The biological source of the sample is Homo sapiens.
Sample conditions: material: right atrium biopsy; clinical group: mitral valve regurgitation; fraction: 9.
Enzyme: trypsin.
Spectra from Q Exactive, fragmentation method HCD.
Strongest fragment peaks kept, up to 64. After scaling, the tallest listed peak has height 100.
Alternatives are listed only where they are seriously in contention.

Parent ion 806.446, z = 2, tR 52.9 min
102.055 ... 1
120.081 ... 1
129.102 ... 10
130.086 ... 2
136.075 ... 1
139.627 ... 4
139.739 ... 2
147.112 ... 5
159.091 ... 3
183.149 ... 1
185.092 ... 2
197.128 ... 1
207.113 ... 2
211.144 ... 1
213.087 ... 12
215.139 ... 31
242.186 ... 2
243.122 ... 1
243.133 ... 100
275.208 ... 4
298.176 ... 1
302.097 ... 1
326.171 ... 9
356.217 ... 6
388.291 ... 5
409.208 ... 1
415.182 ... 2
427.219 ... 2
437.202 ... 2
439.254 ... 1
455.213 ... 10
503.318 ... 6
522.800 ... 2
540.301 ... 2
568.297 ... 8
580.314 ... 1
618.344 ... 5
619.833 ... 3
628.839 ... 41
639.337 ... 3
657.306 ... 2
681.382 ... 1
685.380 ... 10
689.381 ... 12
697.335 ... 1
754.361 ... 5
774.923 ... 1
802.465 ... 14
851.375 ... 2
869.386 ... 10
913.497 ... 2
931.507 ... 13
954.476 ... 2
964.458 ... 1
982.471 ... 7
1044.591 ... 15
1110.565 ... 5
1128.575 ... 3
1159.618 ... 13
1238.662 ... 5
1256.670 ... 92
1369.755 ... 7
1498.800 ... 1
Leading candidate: IEIPDLELADDLKK
Match confidence: 99%
Alternative assignments: none
Modified residues: none
Molecular formula: C72H122N16O25
Theoretical neutral mass: 1610.8767 Da
Bonds covered: 13 of 13
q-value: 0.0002
From protein: Titin (TTN, Q8WZ42)
Precursor neutral mass: 1610.877 Da
Peak identities:
mz,ion
102.055,imm. E
129.102,y1-H2O
130.086,y1-NH3
147.112,y1
183.149,internal IP-CO
185.092,internal PD-CO
211.144,internal IP
213.087,internal PD
215.139,a2
242.186,internal LK
243.133,b2
275.208,y2
302.097,internal ADD
326.171,internal IPD
356.217,b3
388.291,y3
415.182,internal LADD
439.254,internal IPDL
455.213,internal EIPD
503.318,y4
522.800,y9^2
540.301,a5
568.297,b5
580.314,y10^2
618.344,y5
619.833,y11-H2O^2
628.839,y11^2
639.337,internal PDLELA
681.382,b6
685.380,y12^2
689.381,y6
802.465,y7
913.497,y8-H2O
931.507,y8
1044.591,y9
1159.618,y10
1238.662,y11-H2O
1256.670,y11
1369.755,y12
1498.800,y13